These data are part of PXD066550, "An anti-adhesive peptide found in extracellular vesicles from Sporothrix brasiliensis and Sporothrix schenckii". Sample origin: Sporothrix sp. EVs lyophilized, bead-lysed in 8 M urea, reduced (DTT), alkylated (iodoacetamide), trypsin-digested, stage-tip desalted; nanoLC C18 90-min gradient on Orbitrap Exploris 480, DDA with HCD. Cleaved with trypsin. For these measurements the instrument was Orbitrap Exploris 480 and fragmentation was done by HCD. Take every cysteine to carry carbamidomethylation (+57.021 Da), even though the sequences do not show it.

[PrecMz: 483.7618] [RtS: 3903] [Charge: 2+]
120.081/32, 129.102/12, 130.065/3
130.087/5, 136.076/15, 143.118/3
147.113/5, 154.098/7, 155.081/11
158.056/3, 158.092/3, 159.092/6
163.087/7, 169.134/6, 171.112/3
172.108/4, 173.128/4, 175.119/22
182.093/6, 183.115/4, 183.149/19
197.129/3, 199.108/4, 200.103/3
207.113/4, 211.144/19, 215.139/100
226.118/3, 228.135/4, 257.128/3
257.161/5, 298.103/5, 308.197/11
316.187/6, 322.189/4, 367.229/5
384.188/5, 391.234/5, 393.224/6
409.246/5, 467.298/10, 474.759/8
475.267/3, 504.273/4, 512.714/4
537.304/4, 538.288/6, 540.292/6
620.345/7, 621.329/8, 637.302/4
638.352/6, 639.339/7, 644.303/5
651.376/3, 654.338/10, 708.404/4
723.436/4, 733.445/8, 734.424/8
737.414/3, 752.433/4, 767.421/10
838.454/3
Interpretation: QALNFAFR
ID confidence: confident
Formula: C45H67N13O11 | Calculated mass: 965.5083 Da | Precursor mass error: +0.8 ppm | Bond coverage: 7 of 7 | Specificity: one end was not made by the enzyme | Order not fixed by the main ion series: none
Fragment assignments: {"175.119": "y1", "322.189": "y2", "393.224": "y3", "540.292": "y4", "654.338": "y5", "767.421": "y6", "838.454": "y7", "200.103": "b2", "158.092": "y1-NH3", "637.302": "y5-NH3", "182.093": "b2-H2O", "172.108": "a2", "474.759": "parent-H2O++", "120.081": "Imm-F"}